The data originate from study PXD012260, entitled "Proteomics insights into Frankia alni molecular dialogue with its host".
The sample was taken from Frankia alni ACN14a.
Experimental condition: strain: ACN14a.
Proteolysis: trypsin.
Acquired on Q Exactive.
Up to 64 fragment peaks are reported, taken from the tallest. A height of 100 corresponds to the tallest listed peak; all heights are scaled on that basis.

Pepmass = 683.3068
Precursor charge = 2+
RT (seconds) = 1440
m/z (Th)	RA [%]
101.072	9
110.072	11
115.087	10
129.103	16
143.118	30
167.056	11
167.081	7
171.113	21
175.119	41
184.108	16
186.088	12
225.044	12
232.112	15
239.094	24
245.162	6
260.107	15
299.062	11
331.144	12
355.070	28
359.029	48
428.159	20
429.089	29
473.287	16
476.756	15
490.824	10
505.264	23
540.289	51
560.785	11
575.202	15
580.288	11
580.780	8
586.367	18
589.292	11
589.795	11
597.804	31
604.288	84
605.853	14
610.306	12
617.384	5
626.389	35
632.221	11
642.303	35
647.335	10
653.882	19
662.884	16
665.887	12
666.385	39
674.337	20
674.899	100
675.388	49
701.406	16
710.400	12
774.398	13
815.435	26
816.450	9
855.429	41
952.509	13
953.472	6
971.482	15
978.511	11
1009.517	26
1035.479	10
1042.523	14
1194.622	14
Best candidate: QMAGGM(+15.99)GLPGGM(+15.99)AR, very likely
Molecular formula: C53H92N18O18S3 | Precursor error: -0.6 ppm | Matched intensity: 23% | Observed mass: 1364.599 Da | Residues the ladder does not order: Q1-M2, G4-M6, G7-L8, P9-A13
Assignments:
101.072  a1
175.119  y1
232.112  a2
260.107  b2
331.144  b3
428.159  b5-NH3
540.289  y6-CH4SO
575.202  b6-NH3
604.288  y6
632.221  b7-NH3
710.400  y8-CH4SO
774.398  y8
1035.479  y11
Probable co-eluting peptide: AVGQGHNDLGGLAR [z=2] - b2 171.113, y5 473.287, y6 586.367, y8 815.435, y10 1009.517